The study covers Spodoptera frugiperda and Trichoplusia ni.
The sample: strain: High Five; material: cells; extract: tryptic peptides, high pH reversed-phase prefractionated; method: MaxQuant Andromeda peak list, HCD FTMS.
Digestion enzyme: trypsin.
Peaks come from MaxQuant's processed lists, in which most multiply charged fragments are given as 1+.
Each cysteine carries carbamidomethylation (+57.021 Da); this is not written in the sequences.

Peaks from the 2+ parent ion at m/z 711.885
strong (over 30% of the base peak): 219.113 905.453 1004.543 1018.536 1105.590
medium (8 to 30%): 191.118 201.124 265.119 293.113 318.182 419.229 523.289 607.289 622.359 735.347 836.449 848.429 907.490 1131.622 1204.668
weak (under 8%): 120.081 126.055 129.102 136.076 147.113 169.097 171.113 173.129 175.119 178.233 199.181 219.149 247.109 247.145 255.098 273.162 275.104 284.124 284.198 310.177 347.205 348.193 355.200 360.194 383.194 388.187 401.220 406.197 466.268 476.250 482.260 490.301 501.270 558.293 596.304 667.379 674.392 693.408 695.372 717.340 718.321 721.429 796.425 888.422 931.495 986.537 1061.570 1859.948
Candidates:
1) AFVTPADVVGGVYK 99%
Mods: none
Chemical formula: C67H103N15O19
Share of listed intensity explained: 54%
Backbone bonds with an ion: 11 of 13
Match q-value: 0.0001
Precursor neutral mass: 1421.755 Da
Stretches of unproven order: A1-F2, G11-V12
Assigned peaks: 120.081 [F immonium], 129.102 [y1-H2O], 136.076 [Y immonium], 147.113 [y1], 169.097 [internal PA], 173.129 [internal VT-CO], 191.118 [a2], 201.124 [internal VT], 219.113 [b2], 219.149 [internal FV-CO], 247.145 [internal FV], 284.124 [internal PAD], 310.177 [y2], 318.182 [b3], 348.193 [internal FVT], 383.194 [internal PADV], 401.220 [b4-H2O], 419.229 [b4], 466.268 [y4], 482.260 [internal PADVV], 523.289 [y5], 622.359 [y6], 721.429 [y7], 836.449 [y8], 907.490 [y9], 986.537 [y10-H2O], 1004.543 [y10], 1105.590 [y11], 1204.668 [y12]